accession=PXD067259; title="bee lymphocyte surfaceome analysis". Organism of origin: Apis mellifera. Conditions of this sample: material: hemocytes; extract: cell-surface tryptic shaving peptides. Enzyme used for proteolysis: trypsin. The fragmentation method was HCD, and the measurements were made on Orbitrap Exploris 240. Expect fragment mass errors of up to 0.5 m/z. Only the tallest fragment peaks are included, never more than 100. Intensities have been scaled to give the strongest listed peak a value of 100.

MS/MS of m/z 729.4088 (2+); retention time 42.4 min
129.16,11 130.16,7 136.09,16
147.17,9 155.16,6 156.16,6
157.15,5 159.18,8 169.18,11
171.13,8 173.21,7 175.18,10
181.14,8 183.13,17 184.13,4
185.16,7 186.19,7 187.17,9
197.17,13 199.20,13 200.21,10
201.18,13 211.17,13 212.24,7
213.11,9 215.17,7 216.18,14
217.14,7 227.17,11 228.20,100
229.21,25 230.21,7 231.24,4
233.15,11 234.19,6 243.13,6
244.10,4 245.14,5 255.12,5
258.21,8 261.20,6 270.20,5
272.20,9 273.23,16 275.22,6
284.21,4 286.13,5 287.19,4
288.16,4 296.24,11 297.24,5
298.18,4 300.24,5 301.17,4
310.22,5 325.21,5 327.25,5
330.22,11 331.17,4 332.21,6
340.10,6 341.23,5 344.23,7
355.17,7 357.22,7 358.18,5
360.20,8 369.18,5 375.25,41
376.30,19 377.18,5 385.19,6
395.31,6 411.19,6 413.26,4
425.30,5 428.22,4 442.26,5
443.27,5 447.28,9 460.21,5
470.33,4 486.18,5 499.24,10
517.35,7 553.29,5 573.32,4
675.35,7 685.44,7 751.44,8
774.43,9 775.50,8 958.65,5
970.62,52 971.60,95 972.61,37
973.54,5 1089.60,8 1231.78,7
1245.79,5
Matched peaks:
y1 175.18
b2-NH3 211.17
y2-NH3 215.17
b2 228.20
b3-H2O 357.22
b3 375.25
y4 447.28
b4-H2O 470.33
y6 675.35
y7 774.43
y9 970.62
Likeliest peptide: LNFIPVVVEQSGR
Est. probability: 99%
Modifications: none
Chemical formula: C66H108N18O19
Calculated mass: 1456.8038 Da
Precursor error: -0.5 ppm
Intensity explained: 25%
Cleavages seen: 7 of 12
From protein: ATP-dependent Clp protease proteolytic subunit (409011, A0A7M7GSV3)
Measured neutral mass: 1456.803 Da